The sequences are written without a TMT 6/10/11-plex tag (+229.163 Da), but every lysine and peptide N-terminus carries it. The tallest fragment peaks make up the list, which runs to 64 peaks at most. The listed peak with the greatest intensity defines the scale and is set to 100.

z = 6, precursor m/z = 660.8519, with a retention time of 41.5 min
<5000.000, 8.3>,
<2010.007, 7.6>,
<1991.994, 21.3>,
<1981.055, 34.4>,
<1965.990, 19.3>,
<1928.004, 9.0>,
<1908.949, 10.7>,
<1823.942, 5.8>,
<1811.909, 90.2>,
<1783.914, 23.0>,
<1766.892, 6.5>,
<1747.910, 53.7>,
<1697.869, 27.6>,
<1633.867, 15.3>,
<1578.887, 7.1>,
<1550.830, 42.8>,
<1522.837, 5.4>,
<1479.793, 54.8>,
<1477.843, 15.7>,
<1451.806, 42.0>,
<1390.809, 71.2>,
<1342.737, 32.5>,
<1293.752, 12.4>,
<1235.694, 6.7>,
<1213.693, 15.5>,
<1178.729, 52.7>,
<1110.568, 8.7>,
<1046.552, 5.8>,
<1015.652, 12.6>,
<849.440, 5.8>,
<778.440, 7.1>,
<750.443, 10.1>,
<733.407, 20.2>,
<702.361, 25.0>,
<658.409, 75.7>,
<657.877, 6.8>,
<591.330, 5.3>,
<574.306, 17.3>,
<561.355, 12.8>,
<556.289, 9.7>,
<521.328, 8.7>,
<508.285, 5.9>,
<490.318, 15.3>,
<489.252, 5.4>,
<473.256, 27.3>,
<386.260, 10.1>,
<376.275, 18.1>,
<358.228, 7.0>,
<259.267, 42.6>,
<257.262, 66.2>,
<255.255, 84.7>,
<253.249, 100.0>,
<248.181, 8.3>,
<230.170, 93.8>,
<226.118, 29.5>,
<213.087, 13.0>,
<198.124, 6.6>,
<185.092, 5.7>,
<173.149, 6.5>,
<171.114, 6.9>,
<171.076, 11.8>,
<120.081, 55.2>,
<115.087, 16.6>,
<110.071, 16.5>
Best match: QDTQPGKEHAM[+15.9949]NPTPQFTSPDYKPANK - 99%
Modified residues: oxidation on M11
Mass error: +0.5 ppm
Bond coverage: 21 of 26
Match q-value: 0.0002
Organism: Pisum sativum
Order not fixed by the main ion series: P5-K7, P15-F17, Y22-K23
Peak labels:
- 110.071: imm. H
- 120.081: imm. F
- 185.092: SP internal
- 198.124: QP-CO internal
- 213.087: PD internal
- 226.118: QP internal
- 230.170: whole tag
- 358.228: b1
- 376.275: y1
- 473.256: b2
- 490.318: y2
- 521.328: YK internal
- 556.289: b3-H2O
- 561.355: y3
- 574.306: b3
- 658.409: y4
- 702.361: b4
- 733.407: PDYK internal
- 778.440: PGKEH internal
- 849.440: b11++
- 1178.729: y6
- 1213.693: b7
- 1293.752: y7
- 1342.737: b8
- 1390.809: y8
- 1451.806: a9
- 1477.843: y9
- 1479.793: b9
- 1522.837: a10
- 1550.830: b10
- 1578.887: y10
- 1633.867: b11-CH4SO
- 1697.869: b11
- 1747.910: b12-CH4SO
- 1783.914: b26-H2O++
- 1811.909: b12
- 1908.949: b13
- 1991.994: b14-H2O
- 2010.007: b14

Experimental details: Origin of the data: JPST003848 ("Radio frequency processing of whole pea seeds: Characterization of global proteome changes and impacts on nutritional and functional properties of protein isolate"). Source organism: Lathyrus oleraceus subsp. oleraceus. Sample details: material: seed protein isolate. Digestion: trypsin. The mass spectrometer used for acquisition was Q Exactive.